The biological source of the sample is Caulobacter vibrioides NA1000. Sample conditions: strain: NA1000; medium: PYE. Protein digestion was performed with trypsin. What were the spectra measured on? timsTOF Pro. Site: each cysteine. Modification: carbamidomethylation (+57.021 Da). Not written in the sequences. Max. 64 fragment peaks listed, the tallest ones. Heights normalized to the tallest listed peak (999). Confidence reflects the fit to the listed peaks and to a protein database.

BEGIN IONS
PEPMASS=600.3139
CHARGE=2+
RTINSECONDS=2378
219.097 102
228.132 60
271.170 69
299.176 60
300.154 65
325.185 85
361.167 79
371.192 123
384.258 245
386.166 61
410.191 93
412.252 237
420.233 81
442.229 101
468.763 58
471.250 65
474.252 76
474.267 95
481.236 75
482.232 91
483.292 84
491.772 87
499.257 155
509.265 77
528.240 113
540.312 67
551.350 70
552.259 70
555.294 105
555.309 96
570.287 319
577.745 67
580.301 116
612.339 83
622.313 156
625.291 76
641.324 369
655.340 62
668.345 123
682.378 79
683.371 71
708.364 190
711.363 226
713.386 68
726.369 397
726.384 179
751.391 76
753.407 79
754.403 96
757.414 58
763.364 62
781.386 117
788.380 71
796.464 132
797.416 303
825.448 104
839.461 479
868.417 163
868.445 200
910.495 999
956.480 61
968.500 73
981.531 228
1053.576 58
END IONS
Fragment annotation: {"b10": 910.495, "b9": 839.461, "a5": 384.258, "b5": 412.252, "b11": 981.531, "b8-H2O": 708.364, "b8": 726.384, "internal DAIA": 371.192, "y2": 219.097, "y4": 361.167, "y5": 474.252, "y8": 788.380, "b6": 540.312, "internal DAI": 300.154, "b7": 655.340, "internal AQDA": 386.166, "b3": 228.132}
Best candidate: GGLLAQDAIAAAE
Probability correct: 99%
Modified residues: none | Elemental formula: C51H86N14O19 | Mass error: -5.1 ppm | Cleavages seen: 8 of 12 | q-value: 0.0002 | Species: Caulobacter vibrioides | Neutral mass: 1198.613 Da | Order taken from the database: G1-L3, L4-A5, A12-E13